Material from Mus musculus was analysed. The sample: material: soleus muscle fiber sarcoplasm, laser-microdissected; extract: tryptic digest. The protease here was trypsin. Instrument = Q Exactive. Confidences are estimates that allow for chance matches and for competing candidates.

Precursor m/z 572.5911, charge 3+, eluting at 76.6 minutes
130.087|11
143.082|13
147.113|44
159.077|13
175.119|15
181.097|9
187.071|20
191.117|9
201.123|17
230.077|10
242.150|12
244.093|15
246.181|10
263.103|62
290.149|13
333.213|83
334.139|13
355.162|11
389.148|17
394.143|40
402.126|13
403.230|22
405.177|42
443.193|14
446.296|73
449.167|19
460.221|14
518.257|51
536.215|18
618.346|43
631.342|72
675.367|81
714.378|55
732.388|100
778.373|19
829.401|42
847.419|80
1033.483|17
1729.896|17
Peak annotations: y1 = 147.113 | y2 = 246.181 | y3 = 333.213 | y4 = 446.296 | y6 = 618.346 | y7 = 675.367 | y8 = 732.388 | y9 = 847.419 | y11 = 1033.483 | b2 = 143.082 | b3 = 290.149 | b4 = 405.177 | b5 = 536.215 | y1-NH3 = 130.087 | y8-H2O = 714.378 | y9-H2O = 829.401 | int DA-CO = 159.077 | int DA = 187.071 | int IS = 201.123 | int DGG = 230.077 | int ADG = 244.093 | int FD = 263.103 | int AFD = 334.139 | int FDM = 394.143 | int FDAD = 449.167
Candidate peptides:
* AAFDMFDADGGGDISVK 99%
Mods: none | Theoretical neutral mass: 1714.7509 Da | Error: +0.4 ppm | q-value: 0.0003 | Protein match: Troponin C, skeletal muscle (Tnnc2, P20801) | Protein positions: 22-38